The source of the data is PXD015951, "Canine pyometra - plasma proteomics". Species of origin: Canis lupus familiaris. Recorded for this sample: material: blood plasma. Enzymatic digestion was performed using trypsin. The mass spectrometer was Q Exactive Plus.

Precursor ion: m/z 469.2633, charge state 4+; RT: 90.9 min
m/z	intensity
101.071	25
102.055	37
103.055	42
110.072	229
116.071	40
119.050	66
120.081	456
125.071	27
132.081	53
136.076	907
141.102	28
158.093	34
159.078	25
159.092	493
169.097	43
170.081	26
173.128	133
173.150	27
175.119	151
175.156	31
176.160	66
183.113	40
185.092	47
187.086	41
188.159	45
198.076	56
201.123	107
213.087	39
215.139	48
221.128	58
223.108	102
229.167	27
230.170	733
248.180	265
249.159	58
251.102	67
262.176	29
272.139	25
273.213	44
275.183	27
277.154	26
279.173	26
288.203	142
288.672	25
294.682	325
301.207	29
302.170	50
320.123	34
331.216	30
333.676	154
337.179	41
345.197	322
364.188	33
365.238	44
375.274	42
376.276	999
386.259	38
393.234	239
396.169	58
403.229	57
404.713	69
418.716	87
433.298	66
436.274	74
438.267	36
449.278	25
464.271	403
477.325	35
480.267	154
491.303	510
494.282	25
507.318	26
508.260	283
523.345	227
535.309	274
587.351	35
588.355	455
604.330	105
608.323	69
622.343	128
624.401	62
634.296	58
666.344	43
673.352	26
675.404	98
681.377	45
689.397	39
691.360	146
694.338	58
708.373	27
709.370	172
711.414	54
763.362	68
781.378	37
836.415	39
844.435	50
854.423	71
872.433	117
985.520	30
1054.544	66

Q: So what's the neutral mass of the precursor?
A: 1873.024 Da. Working: subtract the proton mass 1.00728 from the m/z, then multiply by 4.

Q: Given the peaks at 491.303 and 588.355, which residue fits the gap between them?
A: The difference is 97.052, which corresponds to proline (P), residue mass 97.053.

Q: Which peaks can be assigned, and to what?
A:
376.276 → y1
491.303 → y2
588.355 → y3
294.682 → y3^2+
689.397 → y4
393.234 → b1
464.271 → b2
535.309 → b3
622.343 → b4
709.370 → b5
872.433 → b6
985.520 → b7
604.330 → b4-18
691.360 → b5-18
854.423 → b6-18
1054.544 → b8-18
365.238 → a1
436.274 → a2
507.318 → a3
681.377 → a5
844.435 → a6
159.078 → internal AS
173.128 → internal LS-28
183.113 → internal LS-18
185.092 → internal PD-28
201.123 → internal LS
213.087 → internal PD
215.139 → internal LT
223.108 → internal SY-28
249.159 → internal YL-28
251.102 → internal SY
277.154 → internal YL
302.170 → internal SLT
364.188 → internal SYL
136.076 → imm. Y
230.170 → intact tag

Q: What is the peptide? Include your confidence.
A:
- (+229.16)-YAASSYLSLTPDK(+229.16), 0.99

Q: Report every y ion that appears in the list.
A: y1, y2, y3 and y4.

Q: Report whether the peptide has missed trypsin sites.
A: Zero.

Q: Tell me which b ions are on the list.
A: b1, b2, b3, b4, b5, b6 and b7.

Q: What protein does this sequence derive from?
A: Ig-like domain-containing protein (A0A8C0SZ77), residues 66 to 78; the same sequence is also encoded elsewhere (other genes: 14).